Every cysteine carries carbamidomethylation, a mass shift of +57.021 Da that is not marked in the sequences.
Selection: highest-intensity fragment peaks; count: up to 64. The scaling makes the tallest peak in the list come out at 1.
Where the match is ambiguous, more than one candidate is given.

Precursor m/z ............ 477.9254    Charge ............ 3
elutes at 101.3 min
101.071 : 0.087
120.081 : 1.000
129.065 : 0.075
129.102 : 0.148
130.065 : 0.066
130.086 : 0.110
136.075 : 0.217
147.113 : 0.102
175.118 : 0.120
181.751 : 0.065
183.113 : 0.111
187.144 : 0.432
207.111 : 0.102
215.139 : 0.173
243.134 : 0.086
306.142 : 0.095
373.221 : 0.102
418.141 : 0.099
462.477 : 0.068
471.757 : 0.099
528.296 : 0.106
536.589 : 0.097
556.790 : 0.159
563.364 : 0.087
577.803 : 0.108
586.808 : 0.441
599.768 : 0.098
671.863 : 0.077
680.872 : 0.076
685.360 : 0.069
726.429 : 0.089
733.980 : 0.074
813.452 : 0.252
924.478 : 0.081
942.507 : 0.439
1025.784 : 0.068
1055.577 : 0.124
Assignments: imm F 120.081, y7 942.507, TI-CO internal 187.144, y6 813.452, imm Y 136.075, TI internal 215.139, y1-H2O 129.102, y8 1055.577, y1-NH3 130.086, y8 2+ 528.296, y1 147.113, y7 2+ 471.757, GFT internal 306.142, y5 726.429, a2 101.071, y4 563.364, IE internal 243.134, y7-H2O 924.478, y11-H2O 2+ 671.863, y11 2+ 680.872, b2 129.065
Peptide call: AGFTIESYLFRK
Posterior probability: 99%
Modifications: none
Elemental formula: C68H102N16O18
Calculated mass: 1430.7558 Da
Mass error: -1.0 ppm
Bonds covered: 8 of 11
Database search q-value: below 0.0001
Taxon: Bacillus atrophaeus
Order not shown by the fragments: F3-T4, L9-R11

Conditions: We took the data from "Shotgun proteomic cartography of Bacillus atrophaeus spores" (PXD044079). Sample from Bacillus atrophaeus ATCC 9372. Sample details: strain: ATCC 9372; material: spores; extract: SDS-PAGE single band, trypsin digest. enzyme=trypsin. Instrument used: Q Exactive HF.